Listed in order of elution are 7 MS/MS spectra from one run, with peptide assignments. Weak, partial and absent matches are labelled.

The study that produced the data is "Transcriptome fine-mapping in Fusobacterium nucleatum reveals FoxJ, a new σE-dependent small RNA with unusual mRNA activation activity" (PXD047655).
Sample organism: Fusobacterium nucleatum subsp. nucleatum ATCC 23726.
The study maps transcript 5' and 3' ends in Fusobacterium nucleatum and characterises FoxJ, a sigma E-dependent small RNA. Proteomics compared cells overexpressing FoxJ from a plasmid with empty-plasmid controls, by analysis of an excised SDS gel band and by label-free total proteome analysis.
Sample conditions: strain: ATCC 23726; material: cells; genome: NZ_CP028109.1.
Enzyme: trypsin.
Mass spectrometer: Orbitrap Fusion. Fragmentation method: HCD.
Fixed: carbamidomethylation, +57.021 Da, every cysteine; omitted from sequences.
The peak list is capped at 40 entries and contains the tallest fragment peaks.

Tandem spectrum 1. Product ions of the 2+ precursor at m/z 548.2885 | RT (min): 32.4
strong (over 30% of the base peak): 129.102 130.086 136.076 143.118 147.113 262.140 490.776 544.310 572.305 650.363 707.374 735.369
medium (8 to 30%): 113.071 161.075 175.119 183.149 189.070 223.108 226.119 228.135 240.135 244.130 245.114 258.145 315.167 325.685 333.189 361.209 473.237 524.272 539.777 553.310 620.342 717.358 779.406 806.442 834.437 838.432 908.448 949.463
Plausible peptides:
1) DKGTGIYVDK	probable
Modified residues: none; Elemental formula: C48H78N12O17; Error: +1.5 ppm; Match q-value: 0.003; Neutral mass: 1094.562 Da
Explained peaks: 129.102 is y1-H2O | 130.086 is y1-NH3 | 136.076 is imm Y | 147.113 is y1 | 226.119 is b2-H2O | 244.130 is b2 | 245.114 is y2-NH3 | 262.140 is y2 | 361.209 is y3 | 490.776 is y9²⁺ | 524.272 is y4 | 539.777 is prec-NH3²⁺ | 544.310 is a6 | 572.305 is b6 | 707.374 is a7 | 717.358 is b7-H2O | 735.369 is b7 | 806.442 is a8 | 834.437 is b8 | 949.463 is b9

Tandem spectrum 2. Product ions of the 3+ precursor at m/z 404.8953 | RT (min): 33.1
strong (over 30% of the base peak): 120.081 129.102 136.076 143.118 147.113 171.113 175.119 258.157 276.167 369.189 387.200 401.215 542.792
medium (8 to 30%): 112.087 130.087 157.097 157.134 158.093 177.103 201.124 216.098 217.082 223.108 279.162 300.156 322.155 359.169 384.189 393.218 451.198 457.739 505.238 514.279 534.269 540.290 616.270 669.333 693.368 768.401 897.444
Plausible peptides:
1) KGIEVERPER	secure
Modified residues: none; Elemental formula: C51H89N17O17; Error: +1.5 ppm; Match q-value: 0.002; Neutral mass: 1211.664 Da
Explained peaks: 112.087 is imm R-NH3 | 158.093 is y1-NH3 | 175.119 is y1 | 279.162 is y4²⁺ | 300.156 is GIE internal | 384.189 is y3-NH3 | 393.218 is y6²⁺ | 401.215 is y3 | 457.739 is y7²⁺ | 514.279 is y8²⁺ | 540.290 is y4-NH3 | 542.792 is y9²⁺ | 669.333 is y5-NH3 | 768.401 is y6-NH3 | 897.444 is y7-NH3

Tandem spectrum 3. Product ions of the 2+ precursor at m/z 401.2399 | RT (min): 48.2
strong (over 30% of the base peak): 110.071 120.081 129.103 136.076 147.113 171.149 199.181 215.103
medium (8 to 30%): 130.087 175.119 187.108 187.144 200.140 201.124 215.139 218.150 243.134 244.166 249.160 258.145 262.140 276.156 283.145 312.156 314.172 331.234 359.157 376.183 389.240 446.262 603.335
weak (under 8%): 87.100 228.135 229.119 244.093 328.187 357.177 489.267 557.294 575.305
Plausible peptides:
1) VVDVLEK	probable
Modified residues: none; Elemental formula: C36H64N8O12; Error: +1.1 ppm; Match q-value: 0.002; Neutral mass: 800.465 Da
Explained peaks: 129.103 is y1-H2O | 130.087 is y1-NH3 | 147.113 is y1 | 171.149 is a2 | 258.145 is y2-H2O | 276.156 is y2 | 314.172 is b3 | 328.187 is DVL internal | 389.240 is y3 | 603.335 is y5

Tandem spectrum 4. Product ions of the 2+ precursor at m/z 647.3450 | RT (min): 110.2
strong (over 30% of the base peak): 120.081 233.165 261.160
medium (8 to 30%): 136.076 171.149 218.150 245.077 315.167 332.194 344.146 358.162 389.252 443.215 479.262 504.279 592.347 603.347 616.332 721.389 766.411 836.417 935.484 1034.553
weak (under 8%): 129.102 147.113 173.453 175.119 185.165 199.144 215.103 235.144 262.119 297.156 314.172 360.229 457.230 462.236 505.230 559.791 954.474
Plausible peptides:
1) TNVFVESQTIR	outside chance
Neutral mass: 1292.675 Da
Explained peaks: 120.081 is imm F | 175.119 is y1 | 297.156 is b3-H2O | 315.167 is b3 | 389.252 is y3 | 462.236 is b4
Likely also present: FLVVDEIFNAK (2+), giving 147.113 is y1 | 218.150 is y2 | 261.160 is b2 | 332.194 is y3 | 360.229 is b3 | 479.262 is y4 | 592.347 is y5 | 721.389 is y6 | 836.417 is y7 | 935.484 is y8 | 1034.553 is y9

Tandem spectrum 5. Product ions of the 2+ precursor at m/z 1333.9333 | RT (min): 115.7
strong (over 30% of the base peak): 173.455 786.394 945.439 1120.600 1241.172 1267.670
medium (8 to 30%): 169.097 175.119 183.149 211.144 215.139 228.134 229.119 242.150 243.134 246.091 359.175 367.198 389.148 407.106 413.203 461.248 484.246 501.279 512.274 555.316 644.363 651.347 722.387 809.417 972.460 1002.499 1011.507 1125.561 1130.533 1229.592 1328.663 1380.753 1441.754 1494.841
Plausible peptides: no confident match
Neutral mass: 2665.852 Da

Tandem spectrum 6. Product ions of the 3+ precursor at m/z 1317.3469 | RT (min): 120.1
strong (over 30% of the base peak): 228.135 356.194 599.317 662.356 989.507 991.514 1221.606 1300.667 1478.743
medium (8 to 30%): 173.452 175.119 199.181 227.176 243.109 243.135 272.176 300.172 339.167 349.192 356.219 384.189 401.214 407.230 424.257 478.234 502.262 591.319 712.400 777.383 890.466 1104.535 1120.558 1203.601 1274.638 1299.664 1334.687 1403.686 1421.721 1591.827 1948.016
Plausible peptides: unassigned
Neutral mass: 3949.019 Da

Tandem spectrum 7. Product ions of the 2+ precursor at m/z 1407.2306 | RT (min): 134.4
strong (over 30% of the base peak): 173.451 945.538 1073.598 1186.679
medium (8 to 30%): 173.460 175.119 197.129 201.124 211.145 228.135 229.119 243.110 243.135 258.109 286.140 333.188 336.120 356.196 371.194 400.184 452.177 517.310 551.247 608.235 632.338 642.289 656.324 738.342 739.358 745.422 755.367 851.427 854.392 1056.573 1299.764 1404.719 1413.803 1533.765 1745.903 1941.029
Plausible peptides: not identified
Neutral mass: 2812.447 Da